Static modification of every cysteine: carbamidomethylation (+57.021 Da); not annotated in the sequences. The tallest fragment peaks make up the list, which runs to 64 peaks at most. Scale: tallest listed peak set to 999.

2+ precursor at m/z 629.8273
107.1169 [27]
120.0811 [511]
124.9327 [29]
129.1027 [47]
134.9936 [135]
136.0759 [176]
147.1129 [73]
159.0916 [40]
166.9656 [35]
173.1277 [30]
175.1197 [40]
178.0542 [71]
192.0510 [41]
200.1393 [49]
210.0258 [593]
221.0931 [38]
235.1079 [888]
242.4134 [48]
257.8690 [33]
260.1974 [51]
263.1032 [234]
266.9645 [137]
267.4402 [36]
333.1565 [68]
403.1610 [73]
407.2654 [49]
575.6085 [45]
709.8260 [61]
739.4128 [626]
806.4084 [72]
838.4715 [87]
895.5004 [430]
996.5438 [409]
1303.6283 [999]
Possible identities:
  DFTGVFNAFLK, probability 99%
Molecular formula: C61H87N13O16; Theoretical neutral mass: 1257.6394 Da; Precursor mass error: +0.5 ppm; Matched intensity: 56%; Bond coverage: 7 of 10; Taxon: Acanthamoeba castellanii; Residues whose order the peaks leave open: D1-F2, F6-A8
Ions assigned:
147.1129 y1
260.1974 y2
407.2654 y3
739.4128 y6
838.4715 y7
895.5004 y8
996.5438 y9
263.1032 b2
129.1027 y1-H2O
403.1610 b4-H2O
235.1079 a2
333.1565 int(FNA)
120.0811 F immonium

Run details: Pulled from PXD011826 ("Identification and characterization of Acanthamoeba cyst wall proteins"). Taxon: Acanthamoeba castellanii str. Neff. Proteomic identification of cyst wall proteins of Acanthamoeba castellanii from purified mature cyst walls. Biological replicates were digested in solution or in gel with trypsin or chymotrypsin and analysed by LC-MS/MS to identify lectin families. Recorded for this sample: strain: Neff; material: purified mature cyst walls. Protein digestion was performed with trypsin.